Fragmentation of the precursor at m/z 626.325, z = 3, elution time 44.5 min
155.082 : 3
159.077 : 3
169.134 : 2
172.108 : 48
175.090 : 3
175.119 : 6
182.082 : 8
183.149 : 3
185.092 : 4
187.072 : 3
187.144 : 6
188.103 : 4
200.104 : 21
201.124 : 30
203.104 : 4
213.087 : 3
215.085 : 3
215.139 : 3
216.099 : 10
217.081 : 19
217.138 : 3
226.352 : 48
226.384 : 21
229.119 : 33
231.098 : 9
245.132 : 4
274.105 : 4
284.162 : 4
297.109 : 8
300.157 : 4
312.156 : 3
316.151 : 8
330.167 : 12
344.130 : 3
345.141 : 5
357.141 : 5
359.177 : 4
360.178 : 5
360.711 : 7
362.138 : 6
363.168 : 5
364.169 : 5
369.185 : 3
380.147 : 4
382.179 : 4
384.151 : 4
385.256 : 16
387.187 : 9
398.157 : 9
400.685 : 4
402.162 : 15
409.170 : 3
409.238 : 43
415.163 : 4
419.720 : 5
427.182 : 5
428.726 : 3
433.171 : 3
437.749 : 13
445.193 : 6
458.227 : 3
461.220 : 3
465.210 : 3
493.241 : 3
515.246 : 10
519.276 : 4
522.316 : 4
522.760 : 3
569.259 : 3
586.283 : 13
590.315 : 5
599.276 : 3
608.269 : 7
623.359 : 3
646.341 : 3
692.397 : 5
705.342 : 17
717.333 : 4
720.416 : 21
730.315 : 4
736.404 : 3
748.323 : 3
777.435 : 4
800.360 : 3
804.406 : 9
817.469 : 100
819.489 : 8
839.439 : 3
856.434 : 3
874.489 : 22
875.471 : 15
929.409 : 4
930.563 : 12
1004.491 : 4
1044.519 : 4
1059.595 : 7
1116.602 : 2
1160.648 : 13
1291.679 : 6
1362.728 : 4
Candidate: (+57.02)-AASDIAMTELPPTHPIR, probability 70%
Measured neutral mass: 1875.953 Da
Fragment ions: y1 175.119 | y3 385.256 | y4 522.316 | y5 623.359 | y6 720.416 | y6 2+ 360.711 | y7 817.469 | y7 2+ 409.238 | y8 930.563 | y9 1059.595 | y10 1160.648 | y11 1291.679 | y11 2+ 646.341 | y12 1362.728 | y15 2+ 839.439 | b2 200.104 | b4 402.162 | b5 515.246 | b6 586.283 | b7 717.333 | b4-H2O 384.151 | b8-H2O 800.360 | b9-H2O 929.409 | a2 172.108 | internal AS 159.077 | internal DI-CO 201.124 | internal TE-CO 203.104 | internal TE-H2O 213.087 | internal DI 229.119 | internal TE 231.098 | internal ASD 274.105 | internal DIA 300.157 | internal SDI 316.151 | internal MTE-H2O 344.130 | internal MTE 362.138 | internal ASDI 387.187

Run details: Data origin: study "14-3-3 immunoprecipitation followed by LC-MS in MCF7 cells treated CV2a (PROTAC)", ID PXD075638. Species: Homo sapiens. Conditions of this sample: strain: MCF7; material: cells; extract: pan-14-3-3 immunoprecipitation. The protein sample was treated with trypsin for digestion. Instrument used: Orbitrap Exploris 480. Fragmentation used: HCD.